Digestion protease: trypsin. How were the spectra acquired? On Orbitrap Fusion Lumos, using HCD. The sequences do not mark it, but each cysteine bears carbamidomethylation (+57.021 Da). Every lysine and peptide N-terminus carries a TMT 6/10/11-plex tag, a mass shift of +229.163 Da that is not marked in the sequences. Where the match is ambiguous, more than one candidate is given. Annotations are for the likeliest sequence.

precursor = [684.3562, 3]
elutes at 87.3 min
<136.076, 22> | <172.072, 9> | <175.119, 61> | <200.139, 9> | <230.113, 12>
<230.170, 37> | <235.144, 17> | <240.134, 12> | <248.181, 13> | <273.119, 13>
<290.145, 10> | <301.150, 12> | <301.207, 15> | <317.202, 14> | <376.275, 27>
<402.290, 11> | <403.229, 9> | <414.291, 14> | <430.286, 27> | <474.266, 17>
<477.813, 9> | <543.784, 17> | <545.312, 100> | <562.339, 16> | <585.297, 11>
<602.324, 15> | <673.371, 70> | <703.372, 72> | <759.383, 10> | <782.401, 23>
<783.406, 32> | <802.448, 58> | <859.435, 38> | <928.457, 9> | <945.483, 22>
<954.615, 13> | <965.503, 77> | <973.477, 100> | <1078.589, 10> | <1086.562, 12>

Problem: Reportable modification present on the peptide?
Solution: Nope.

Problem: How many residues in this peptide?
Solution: The peptide is 16 residues long.

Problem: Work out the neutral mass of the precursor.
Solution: M = (m/z − 1.00728) × 3 = 2050.047 Da.

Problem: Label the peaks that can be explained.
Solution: imm(Y) 136.076; int. GN 172.072; y(1) 175.119; int. TQ 230.113; intact tag 230.170; y(2)-NH3 273.119; y(2) 290.145; int. TQA 301.150; b(1) 317.202; a(2) 402.290; y(3) 403.229; b(2) 430.286; y(4) 474.266; b(3) 545.312; y(5)-NH3 585.297; y(5) 602.324; b(4) 673.371; y(6) 703.372; y(7) 802.448; b(6) 859.435; a(7) 945.483; y(8) 965.503; b(7) 973.477; y(9) 1078.589; b(8) 1086.562

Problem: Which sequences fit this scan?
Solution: SIDQEGNIYVTQALDR
Estimated confidence: 99%

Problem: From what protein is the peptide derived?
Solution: Cadherin-17 (Cdh17, Q9R100), residues 284 to 299.

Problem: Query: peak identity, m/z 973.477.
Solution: m/z 973.477, ion b(7), the first 7 residues (SIDQEGN), charge 1+.

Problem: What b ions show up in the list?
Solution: b1, b2, b3, b4, b6, b7 and b8.

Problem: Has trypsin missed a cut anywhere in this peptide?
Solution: None.